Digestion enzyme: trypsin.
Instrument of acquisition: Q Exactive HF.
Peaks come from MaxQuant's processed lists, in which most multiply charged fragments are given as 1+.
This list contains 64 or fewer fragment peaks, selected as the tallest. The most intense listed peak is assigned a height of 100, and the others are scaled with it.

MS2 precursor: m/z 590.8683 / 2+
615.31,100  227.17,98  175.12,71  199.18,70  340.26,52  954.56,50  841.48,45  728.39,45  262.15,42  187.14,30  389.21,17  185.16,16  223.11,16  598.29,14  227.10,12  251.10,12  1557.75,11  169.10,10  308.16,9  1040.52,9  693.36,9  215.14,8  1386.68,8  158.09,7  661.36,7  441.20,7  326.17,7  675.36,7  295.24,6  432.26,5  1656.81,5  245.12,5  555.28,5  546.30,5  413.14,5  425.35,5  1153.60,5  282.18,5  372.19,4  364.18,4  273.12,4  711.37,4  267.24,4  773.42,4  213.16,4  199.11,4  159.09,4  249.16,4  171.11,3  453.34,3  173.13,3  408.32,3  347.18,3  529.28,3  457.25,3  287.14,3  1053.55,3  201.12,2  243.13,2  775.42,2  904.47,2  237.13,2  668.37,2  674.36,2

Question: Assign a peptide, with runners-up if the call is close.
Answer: LLLLLPEVDR (confidence 99%)

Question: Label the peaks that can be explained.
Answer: 175.12: y1, 389.21: y3, 615.31: y5, 308.16: y5++, 728.39: y6, 841.48: y7, 954.56: y8, 227.17: b2, 340.26: b3, 453.34: b4, 158.09: y1-NH3, 273.12: y2-NH3, 372.19: y3-NH3, 598.29: y5-NH3, 711.37: y6-NH3, 199.18: a2, 425.35: a4, 199.11: int PE-CO, 227.10: int PE, 326.17: int PEV, 441.20: int PEVD

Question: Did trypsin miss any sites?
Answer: There are none.

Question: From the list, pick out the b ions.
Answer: b2, b3 and b4.